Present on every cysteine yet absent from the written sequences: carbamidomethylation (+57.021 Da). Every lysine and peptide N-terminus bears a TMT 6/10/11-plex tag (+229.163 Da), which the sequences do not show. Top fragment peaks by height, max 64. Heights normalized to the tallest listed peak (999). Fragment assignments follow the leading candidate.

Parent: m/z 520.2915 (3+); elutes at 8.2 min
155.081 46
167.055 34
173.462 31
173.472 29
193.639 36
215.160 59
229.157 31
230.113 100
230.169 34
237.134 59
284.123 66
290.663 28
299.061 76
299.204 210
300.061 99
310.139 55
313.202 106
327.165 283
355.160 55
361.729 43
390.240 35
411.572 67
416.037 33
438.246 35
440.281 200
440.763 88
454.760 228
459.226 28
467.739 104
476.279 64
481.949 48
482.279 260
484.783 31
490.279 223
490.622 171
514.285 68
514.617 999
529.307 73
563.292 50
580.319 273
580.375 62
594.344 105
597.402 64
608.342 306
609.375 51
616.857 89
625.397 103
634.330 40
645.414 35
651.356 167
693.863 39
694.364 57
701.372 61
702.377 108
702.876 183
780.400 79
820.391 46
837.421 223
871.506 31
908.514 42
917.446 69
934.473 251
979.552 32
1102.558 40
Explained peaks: 514.617 precursor-NH3+++, 608.342 b10-NH3++, 327.165 y3, 580.319 y5, 934.473 y9, 454.760 b7++, 837.421 y8, 490.279 b8++, 440.281 b2-NH3, 651.356 y6, 313.202 b4++, 467.739 y9++, 625.397 b4, 230.113 y2, 616.857 b10++, 780.400 y7, 917.446 y9-NH3, 514.285 precursor-H2O+++, 284.123 internal PGE, 597.402 a4, 355.160 internal APGE, 310.139 y3-NH3, 563.292 y5-NH3, 820.391 y8-NH3, 155.081 internal PG, 361.729 b5++, 908.514 b7, 1102.558 y11, 634.330 y6-NH3, 193.639 b1++, 390.240 b6++, 230.169 whole tag, 979.552 b8, 229.157 b2++, 290.663 y5++, 459.226 y9-NH3++
Leading candidate: RAPAPGEAPRPPN
Confidence: near certain
Mods: only the fixed ones | Elemental formula: C65[13C]4H112N21[15N]O19 | Calculated monoisotopic mass: 1557.8579 Da | Precursor mass error: -3.3 ppm | Share of listed intensity explained: 68% | Organism: Chaetomium thermophilum | Measured neutral mass: 1557.853 Da | Specificity: one end was not made by the enzyme | Stretches of unproven order: P3-A4, P9-R10, P12-N13

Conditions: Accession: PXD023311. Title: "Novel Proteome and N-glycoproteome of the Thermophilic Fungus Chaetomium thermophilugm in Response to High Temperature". Material from Thermochaetoides thermophila was analysed. Sample conditions: strain: CGMCC 3.17990; material: mycelium; medium: CCM medium; time: 3 days growth; temperature: 30, 50 and 55 °C mixed in one TMT set; fraction: 6. The peptides result from digestion with trypsin. How were the spectra acquired? On Q Exactive Plus, using HCD.